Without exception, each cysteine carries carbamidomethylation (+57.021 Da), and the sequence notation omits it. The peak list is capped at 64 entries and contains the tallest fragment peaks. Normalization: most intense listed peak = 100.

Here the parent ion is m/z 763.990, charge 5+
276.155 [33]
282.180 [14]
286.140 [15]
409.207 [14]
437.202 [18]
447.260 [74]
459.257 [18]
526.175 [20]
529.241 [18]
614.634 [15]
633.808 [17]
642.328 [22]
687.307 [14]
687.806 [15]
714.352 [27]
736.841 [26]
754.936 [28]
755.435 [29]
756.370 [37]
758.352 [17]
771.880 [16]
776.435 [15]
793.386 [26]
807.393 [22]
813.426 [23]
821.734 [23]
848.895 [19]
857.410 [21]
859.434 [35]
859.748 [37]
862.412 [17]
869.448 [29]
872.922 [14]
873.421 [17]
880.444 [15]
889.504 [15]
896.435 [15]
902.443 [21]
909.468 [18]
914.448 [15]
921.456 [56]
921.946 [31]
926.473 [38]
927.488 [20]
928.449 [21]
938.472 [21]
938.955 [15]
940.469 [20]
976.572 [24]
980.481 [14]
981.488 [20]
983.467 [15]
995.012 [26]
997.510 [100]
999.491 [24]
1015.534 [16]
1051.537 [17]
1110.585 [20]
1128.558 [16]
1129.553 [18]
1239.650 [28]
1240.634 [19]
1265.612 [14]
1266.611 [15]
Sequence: DYIHINIGALELSANHNILQIVDVCHDVEKDEK picked at isotope +1
Estimated confidence: probable
Also possible: DYIHINIGALELSANHNILQ[+0.9840]IVDVCHDVEKDEK [outside chance]
Modified residues: only the fixed ones
Backbone bonds with an ion: 18 of 32
From protein: Probable ATP-dependent RNA helicase DDX5 (DDX5, P17844)
Residues: 296-328
Protein's organism: Homo sapiens
Order not fixed by the main ion series: D1-H4, S13-N17, D23-C25, D27-D31, E32-K33
Explained peaks (top candidate):
  997.510 b9
  926.473 b8
  756.370 b6
  859.434 y22+++
  276.155 y2
  869.448 b7
  1239.650 b11
  793.386 y13++
  736.841 y12++
  995.012 b18++
  999.491 y8
  821.734 y21+++
  642.328 b5
  857.410 y14++
  938.472 b17++
  902.443 y23+++
  1110.585 b10
  981.488 b9-NH3 iso1
  848.895 y14-NH3++
  529.241 b4
  873.421 b16-NH3++ iso1
  862.412 y7
  1051.537 b19++
  687.806 y11++ iso1
  872.922 b16-NH3++
  980.481 b9-NH3
  687.307 y11++

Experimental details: Sample organism: Homo sapiens. Recorded for this sample: strain: OVISE; material: cultured cells; genotype: ARID1A mutant with tet-inducible wild-type ARID1A; treatment: vehicle (DMSO); time: 96 h; medium: RPMI 1640 with 10% fetal calf serum. enzyme=trypsin. These are HCD spectra.